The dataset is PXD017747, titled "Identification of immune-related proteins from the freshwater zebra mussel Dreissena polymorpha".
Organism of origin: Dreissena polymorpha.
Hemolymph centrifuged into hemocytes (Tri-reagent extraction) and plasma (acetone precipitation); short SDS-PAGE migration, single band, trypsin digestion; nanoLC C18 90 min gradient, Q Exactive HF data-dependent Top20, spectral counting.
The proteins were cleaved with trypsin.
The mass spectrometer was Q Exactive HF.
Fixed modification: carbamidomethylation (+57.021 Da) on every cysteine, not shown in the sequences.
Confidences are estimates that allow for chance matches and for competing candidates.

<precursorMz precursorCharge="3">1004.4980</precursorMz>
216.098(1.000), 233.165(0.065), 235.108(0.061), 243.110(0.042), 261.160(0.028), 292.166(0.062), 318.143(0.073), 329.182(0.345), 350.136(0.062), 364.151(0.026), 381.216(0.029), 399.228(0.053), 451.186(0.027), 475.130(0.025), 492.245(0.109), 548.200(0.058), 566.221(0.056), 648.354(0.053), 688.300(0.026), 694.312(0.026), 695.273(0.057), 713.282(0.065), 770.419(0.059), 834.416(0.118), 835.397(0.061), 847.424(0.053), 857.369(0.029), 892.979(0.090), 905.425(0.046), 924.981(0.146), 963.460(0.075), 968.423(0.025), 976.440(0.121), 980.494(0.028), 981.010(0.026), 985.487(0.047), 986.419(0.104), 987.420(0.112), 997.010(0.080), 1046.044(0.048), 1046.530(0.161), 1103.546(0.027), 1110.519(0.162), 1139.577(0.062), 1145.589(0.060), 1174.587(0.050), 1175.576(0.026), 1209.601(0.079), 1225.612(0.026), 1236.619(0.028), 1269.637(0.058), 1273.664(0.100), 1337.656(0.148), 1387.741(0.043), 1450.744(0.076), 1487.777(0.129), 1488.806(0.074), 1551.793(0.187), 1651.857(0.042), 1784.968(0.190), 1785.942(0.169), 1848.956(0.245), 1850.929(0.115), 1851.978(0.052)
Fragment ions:
216.10  b2
233.17  int. IF-CO
235.11  int. FS
243.11  int. NQ
261.16  int. IF
329.18  b3
399.23  int. PTVT
492.25  y4
648.35  y5
770.42  y7-CH4SO
834.42  y7
892.98  y16-CH4SO²⁺
924.98  y16²⁺
963.46  y8
980.49  y17-NH3²⁺
1046.04  y18²⁺
1046.53  y9-CH4SO
1103.55  y19²⁺
1110.52  y9
1174.59  y21²⁺
1209.60  y10
1273.66  y11-CH4SO
1337.66  y11
1450.74  y12
1551.79  y13
1784.97  y16-CH4SO
1848.96  y16
Sequence: SQIFSTAADNQPTVTIQVFEGERPM(ox)TK (99%)
Modifications: oxidation on M25; Chemical formula: C130H207N35O45S; Theoretical neutral mass: 3010.4706 Da; Error: +0.5 ppm; Intensity explained: 63%; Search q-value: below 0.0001; Taxon: Dreissena polymorpha